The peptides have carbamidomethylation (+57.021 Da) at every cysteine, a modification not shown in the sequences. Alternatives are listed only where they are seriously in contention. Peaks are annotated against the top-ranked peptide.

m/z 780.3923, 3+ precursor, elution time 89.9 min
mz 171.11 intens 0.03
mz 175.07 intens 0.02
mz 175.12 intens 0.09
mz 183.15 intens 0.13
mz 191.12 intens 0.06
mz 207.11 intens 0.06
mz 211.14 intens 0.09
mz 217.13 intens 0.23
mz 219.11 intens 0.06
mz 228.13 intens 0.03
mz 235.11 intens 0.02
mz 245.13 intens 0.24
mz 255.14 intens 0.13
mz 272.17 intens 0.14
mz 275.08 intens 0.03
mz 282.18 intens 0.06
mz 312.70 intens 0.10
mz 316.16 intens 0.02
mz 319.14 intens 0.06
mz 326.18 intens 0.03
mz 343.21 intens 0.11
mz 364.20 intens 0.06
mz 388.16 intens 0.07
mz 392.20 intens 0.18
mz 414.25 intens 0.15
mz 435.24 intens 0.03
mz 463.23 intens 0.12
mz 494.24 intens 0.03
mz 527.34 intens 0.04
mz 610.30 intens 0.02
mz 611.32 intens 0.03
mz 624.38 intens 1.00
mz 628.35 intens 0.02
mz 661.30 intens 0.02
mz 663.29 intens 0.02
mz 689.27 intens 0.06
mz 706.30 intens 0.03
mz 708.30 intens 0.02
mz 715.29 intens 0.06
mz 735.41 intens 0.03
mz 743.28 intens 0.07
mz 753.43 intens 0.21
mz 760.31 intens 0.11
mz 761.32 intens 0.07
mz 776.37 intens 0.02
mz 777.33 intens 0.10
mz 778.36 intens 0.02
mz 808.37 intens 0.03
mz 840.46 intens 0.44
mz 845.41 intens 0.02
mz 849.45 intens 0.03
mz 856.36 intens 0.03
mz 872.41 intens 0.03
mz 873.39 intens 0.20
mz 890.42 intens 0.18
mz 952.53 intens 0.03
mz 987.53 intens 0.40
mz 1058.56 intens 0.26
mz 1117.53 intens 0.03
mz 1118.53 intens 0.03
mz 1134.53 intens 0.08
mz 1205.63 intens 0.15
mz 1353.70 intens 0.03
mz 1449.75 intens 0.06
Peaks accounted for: 175.12 = y1, 183.15 = LP-28 internal, 191.12 = FA-28 internal, 207.11 = FS-28 internal, 211.14 = LP internal, 217.13 = PF-28 internal, 219.11 = FA internal, 228.13 = NL internal, 235.11 = FS internal, 245.13 = PF internal, 255.14 = y2-17, 272.17 = y2, 275.08 = CN internal, 282.18 = ALP internal, 312.70 = y6^2, 319.14 = b3, 326.18 = y3-17, 343.21 = y3, 388.16 = CNL internal, 392.20 = PFF internal, 414.25 = y4, 463.23 = PFFA internal, 610.30 = PFFAF internal, 624.38 = y6, 689.27 = b6-17, 706.30 = b6, 753.43 = y7, 760.31 = b7-17, 777.33 = b7, 840.46 = y8, 872.41 = b8-18, 873.39 = b8-17, 890.42 = b8, 987.53 = y9, 1058.56 = y10, 1134.53 = b10, 1205.63 = y11, 1449.75 = y13
Call: NGFCNLALPFFAFSEPIAAPR (prob. 0.99)
PTMs: only the fixed ones | Molecular formula: C110H159N27O28S | Calculated mass: 2338.1569 Da | Cleavages seen: 14 of 20 | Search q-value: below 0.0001 | Protein's organism: Dreissena polymorpha | Observed mass: 2338.155 Da

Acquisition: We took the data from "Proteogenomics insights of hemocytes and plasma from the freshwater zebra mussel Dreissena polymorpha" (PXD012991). This sample is of Dreissena polymorpha origin. Cleaved with trypsin. Instrument | Q Exactive.